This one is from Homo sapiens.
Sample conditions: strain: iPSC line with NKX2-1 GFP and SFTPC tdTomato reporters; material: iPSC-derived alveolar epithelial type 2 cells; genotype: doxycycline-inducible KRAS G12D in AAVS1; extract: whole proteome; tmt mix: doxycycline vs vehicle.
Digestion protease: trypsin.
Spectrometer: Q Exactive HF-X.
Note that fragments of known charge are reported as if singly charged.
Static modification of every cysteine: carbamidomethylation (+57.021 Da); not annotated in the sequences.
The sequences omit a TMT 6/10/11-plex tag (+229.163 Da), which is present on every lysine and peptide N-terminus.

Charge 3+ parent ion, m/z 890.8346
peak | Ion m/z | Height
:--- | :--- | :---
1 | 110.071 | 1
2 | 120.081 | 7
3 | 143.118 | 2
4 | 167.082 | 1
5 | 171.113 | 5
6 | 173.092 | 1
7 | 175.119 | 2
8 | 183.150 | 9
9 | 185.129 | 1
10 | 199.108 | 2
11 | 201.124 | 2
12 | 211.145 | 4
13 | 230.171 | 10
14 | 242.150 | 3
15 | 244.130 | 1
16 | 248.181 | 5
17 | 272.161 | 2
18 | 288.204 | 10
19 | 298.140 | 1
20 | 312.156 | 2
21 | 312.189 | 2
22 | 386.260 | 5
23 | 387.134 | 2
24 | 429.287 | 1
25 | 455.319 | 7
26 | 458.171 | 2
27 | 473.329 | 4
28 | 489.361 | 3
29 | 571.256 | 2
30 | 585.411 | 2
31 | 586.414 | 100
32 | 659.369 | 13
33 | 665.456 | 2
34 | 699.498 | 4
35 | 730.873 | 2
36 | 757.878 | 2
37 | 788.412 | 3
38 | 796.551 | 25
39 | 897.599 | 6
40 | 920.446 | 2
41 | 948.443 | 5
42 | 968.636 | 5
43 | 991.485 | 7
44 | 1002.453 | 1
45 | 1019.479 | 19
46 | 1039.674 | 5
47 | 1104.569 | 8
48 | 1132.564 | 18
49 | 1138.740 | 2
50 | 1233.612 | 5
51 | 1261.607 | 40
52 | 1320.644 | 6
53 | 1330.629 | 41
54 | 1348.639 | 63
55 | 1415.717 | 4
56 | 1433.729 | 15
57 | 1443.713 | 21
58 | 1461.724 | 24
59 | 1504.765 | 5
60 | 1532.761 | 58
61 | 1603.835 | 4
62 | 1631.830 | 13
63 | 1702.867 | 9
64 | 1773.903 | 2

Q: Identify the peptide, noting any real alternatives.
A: RGTDECAIESIAVAATPIPKL
ID confidence: almost certain, 99%

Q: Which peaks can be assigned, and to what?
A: 489.361 is y2, 586.414 is y3, 699.498 is y4, 796.551 is y5, 897.599 is y6, 968.636 is y7, 1039.674 is y8, 1138.740 is y9, 659.369 is b4, 788.412 is b5, 948.443 is b6, 1019.479 is b7, 1132.564 is b8, 1261.607 is b9, 1348.639 is b10, 1461.724 is b11, 1532.761 is b12, 1631.830 is b13, 1702.867 is b14, 1773.903 is b15, 1002.453 is b7-NH3, 1330.629 is b10-H2O, 1443.713 is b11-H2O, 757.878 is b12-H2O 2+, 920.446 is a6, 991.485 is a7, 1104.569 is a8, 1233.612 is a9, 1320.644 is a10, 1433.729 is a11, 1504.765 is a12, 1603.835 is a13, 143.118 is int. AV-CO, 171.113 is int. AV, 173.092 is int. AT, 183.150 is int. PI-CO, 185.129 is int. AI, 199.108 is int. TP, 201.124 is int. SI, 211.145 is int. PI, 242.150 is int. AVA, 244.130 is int. AAT, 272.161 is int. SIA, 455.319 is int. PK, 665.456 is int. PIPK, 230.171 is cleaved tag

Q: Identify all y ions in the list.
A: y2, y3, y4, y5, y6, y7, y8 and y9.

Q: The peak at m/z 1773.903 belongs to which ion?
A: The signal at m/z 1773.903 is annotated b15: the first 15 residues (RGTDECAIESIAVAA), charge 1+.